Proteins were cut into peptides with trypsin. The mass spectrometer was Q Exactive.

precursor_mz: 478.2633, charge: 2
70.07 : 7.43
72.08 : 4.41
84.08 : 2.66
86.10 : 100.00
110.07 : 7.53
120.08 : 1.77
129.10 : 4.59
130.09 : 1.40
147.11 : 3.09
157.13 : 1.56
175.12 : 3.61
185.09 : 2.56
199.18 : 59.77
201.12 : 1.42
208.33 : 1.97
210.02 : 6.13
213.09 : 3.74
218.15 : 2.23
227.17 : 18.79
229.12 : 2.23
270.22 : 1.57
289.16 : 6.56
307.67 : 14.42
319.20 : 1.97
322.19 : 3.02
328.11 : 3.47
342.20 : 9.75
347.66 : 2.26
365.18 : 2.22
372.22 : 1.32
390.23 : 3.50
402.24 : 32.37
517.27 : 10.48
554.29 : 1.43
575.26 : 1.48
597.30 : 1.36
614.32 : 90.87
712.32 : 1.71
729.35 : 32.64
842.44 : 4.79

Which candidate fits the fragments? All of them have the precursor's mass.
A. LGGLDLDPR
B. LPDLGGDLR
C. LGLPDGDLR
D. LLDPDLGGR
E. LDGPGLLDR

Selected: D, LLDPDLGGR. Matching b and y ions: 2 for A, 3 for B, 2 for C, 11 for D and 3 for E.

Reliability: 99%
Assigned peaks:
immonium P	70.07
immonium L/I	86.10
y1	175.12
int DP-CO	185.09
a2	199.18
int LD-CO	201.12
int DP	213.09
b2	227.17
int LD	229.12
y3	289.16
y6^2	307.67
int DPD	328.11
b3	342.20
y7^2	365.18
y4	402.24
y5	517.27
y6-NH3	597.30
y6	614.32
y7-NH3	712.32
y7	729.35
y8	842.44